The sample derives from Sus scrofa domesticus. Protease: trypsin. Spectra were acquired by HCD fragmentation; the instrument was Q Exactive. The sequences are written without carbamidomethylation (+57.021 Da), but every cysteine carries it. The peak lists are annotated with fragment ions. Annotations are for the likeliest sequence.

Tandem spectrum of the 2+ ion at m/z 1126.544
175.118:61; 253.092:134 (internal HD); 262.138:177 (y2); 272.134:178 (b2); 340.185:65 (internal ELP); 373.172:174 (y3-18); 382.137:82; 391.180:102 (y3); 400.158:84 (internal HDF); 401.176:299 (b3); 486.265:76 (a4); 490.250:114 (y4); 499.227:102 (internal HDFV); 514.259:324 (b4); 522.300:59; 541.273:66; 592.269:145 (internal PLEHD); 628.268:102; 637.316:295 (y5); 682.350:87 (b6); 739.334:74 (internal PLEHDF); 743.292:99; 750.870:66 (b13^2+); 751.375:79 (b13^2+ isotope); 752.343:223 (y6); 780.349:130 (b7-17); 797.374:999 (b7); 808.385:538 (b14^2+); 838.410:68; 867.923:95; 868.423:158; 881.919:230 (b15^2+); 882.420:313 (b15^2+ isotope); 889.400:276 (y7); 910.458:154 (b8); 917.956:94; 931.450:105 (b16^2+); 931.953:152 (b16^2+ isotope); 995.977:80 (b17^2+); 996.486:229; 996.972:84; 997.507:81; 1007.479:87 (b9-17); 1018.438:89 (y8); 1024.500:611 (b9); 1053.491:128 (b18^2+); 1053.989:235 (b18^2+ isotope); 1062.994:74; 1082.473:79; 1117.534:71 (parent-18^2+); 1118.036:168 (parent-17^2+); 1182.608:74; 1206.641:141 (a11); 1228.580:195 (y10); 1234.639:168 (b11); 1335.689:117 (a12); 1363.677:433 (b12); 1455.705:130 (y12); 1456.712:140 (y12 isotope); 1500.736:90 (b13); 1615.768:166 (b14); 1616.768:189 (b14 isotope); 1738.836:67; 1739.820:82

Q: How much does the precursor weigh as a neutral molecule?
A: The neutral mass is 2251.073 Da, from (m/z − 1.00728) × 2.

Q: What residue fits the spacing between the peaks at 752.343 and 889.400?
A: The gap equals 137.057 and corresponds to histidine (H), which has a residue mass of 137.059.

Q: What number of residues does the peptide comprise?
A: The peptide has 19 residues.

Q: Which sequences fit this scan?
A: RDELPADLNPLEHDFVEDK
Conf.: 99%

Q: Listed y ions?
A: y2, y3, y4, y5, y6, y7, y8, y10 and y12.

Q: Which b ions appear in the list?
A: b2, b3, b4, b6, b7, b8, b9, b11, b12, b13, b14, b15, b16, b17 and b18.

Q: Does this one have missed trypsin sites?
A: 1 in total, after R1.

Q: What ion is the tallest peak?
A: For m/z 797.374, the assignment is b7: the first 7 residues (RDELPAD), charge 1+.